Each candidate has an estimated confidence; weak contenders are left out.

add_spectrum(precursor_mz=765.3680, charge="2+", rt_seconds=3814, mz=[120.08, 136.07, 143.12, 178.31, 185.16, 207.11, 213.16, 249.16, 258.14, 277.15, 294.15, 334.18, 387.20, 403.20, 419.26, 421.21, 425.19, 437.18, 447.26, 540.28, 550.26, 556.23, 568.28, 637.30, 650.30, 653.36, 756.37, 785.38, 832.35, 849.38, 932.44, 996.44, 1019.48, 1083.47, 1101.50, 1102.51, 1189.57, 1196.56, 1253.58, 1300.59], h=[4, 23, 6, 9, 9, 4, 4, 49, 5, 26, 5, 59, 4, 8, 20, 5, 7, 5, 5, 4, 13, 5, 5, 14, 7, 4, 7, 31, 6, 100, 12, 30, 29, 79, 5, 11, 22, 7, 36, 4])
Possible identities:
* IYGISFPDTNQM[Oxidation]K (prob. 0.99)
Chemical formula: C68H104N16O22S
Precursor error: -1.1 ppm
Bonds covered: 7 of 12
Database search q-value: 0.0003
Stretches of unproven order: I1-Y2, P7-D8, T9-Q11, M12-K13
Marked peaks:
294.15,y2
637.30,y5
849.38,y7
425.19,y7²⁺
996.44,y8
1083.47,y9
1196.56,y10
1253.58,y11
277.15,b2
334.18,b3
447.26,b4
785.38,y7-CH4SO
832.35,y7-NH3
932.44,y8-CH4SO
1019.48,y9-CH4SO
249.16,a2
419.26,a4
258.14,GIS internal
421.21,YGIS internal
556.23,PDTNQ internal
120.08,imm. F
136.07,imm. Y

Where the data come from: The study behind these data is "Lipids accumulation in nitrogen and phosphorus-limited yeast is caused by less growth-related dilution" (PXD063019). The study covers Yarrowia lipolytica and Rhodotorula toruloides. Sample details: strain: IFO0880; material: cells; method: label-free data-dependent acquisition, Orbitrap Fusion Lumos. The protease used was trypsin. Fragmentation: HCD.